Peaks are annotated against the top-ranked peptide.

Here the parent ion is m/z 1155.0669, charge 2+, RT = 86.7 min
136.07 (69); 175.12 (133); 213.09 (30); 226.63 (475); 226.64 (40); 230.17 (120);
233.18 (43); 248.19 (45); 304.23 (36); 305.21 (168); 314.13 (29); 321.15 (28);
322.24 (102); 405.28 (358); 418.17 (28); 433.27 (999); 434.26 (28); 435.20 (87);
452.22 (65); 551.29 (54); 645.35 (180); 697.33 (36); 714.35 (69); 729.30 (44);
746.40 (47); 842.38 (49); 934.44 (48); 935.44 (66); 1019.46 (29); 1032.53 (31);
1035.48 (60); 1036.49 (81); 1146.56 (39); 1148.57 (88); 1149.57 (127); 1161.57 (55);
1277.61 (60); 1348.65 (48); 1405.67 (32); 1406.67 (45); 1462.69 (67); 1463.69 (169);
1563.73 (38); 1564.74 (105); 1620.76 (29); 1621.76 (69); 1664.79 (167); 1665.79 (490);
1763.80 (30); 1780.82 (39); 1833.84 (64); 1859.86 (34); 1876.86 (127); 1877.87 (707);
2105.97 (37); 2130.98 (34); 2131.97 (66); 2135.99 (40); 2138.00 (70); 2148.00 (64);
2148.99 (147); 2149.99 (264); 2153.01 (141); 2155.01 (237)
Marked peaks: 175.12 y1, 452.22 y3, 551.29 y4, 714.35 y5, 934.44 y7, 1035.48 y8, 1148.57 y9, 1277.61 y10, 1348.65 y11, 1405.67 y12, 1462.69 y13, 1563.73 y14, 1664.79 y15, 1876.86 y17, 433.27 b1, 645.35 b3, 746.40 b4, 1032.53 b8, 1161.57 b9, 321.15 y2-NH3, 435.20 y3-NH3, 697.33 y5-NH3, 405.28 a1, 1146.56 p-NH3 2+, 213.09 internal PD, 314.13 internal PDT, 136.07 immonium Y, 305.21 tag ion, 1406.67 y12 isotope
Best hit: [TMTpro]-QPDTTGGAEITGYYVNYR [secure, 99%]
Modified residues: a TMTpro tag on the N-terminus; Chemical formula: C96[13C]7H154N24[15N]2O34; Error: -4.5 ppm; Share of listed intensity explained: 44%; Cleavages seen: 14 of 17; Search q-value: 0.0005; Protein match: Myomesin-1 (Myom1, Q62234); Location: 938-955; Precursor neutral mass: 2308.119 Da; Order not fixed by the main ion series: P2-D3, G12-Y13, N16-Y17

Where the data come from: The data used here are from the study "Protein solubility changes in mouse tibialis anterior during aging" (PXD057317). Sample from Mus musculus. Sample details: material: tibialis anterior muscle; fraction: 54. The peptides come from proteins digested with trypsin. Fragmentation: HCD; instrument: Orbitrap Exploris 480.